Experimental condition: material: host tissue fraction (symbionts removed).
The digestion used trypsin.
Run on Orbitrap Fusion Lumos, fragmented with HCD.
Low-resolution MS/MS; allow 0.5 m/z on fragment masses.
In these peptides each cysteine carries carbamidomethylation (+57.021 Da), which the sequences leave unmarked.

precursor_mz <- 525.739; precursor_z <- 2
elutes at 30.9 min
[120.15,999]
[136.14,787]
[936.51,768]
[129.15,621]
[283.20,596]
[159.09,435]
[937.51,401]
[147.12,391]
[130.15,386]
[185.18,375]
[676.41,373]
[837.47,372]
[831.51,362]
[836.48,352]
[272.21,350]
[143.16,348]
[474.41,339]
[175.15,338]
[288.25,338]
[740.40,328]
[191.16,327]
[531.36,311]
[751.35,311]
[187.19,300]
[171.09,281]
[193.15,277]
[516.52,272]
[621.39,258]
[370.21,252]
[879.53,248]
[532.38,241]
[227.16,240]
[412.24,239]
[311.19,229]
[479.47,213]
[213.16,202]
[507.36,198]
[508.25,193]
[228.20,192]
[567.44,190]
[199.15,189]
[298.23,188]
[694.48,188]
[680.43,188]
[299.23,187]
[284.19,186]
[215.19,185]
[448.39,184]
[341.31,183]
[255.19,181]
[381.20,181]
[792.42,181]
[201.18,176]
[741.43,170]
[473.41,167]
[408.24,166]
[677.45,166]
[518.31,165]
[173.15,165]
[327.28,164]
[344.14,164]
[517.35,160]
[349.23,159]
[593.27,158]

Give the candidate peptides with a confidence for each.
#1 FYFNAGM[Oxidation]GK, probability 99%

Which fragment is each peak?
129.15 -> y1-H2O | 136.14 -> imm(Y) | 147.12 -> y1 | 283.20 -> a2 | 311.19 -> b2 | 408.24 -> y4 | 479.47 -> y5 | 593.27 -> y6 | 740.40 -> y7 | 741.43 -> y7 M+1